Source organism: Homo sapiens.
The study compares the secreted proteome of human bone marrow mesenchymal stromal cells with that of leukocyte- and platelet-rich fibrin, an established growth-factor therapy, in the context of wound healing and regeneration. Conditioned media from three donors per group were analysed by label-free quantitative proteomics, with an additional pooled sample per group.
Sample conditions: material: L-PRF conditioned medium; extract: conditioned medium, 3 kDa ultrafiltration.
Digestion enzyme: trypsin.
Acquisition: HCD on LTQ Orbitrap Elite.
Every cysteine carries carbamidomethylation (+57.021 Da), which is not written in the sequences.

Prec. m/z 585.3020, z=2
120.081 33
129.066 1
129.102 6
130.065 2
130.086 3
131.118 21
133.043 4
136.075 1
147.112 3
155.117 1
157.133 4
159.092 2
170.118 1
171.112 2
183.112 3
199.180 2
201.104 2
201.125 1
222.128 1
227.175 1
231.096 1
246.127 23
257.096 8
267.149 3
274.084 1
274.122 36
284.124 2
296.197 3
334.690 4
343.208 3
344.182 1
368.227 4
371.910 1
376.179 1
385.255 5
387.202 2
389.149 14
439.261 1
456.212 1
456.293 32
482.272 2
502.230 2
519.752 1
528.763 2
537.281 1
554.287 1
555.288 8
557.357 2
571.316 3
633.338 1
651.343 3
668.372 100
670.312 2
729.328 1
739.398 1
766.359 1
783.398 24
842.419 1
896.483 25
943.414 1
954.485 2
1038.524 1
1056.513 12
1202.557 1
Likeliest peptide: ICLDPDAPRI
Estimated probability: 99%
Elemental formula: C50H84N14O16S; Bond coverage: 8 of 9; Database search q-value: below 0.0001; Protein: Platelet basic protein (PPBP, P02775); Stretches of unproven order: P8-R9
What each peak is:
133.043	imm. C(cam)
246.127	a2
274.122	b2
284.124	int(PDA)
334.690	y6^2+
368.227	y3-NH3
385.255	y3
387.202	b3
389.149	int(CLD)
439.261	y4-NH3
456.293	y4
502.230	b4
519.752	b9^2+
528.763	y9^2+
537.281	int(PDAPR)
554.287	y5-NH3
571.316	y5
651.343	y6-NH3
668.372	y6
783.398	y7
896.483	y8
1056.513	y9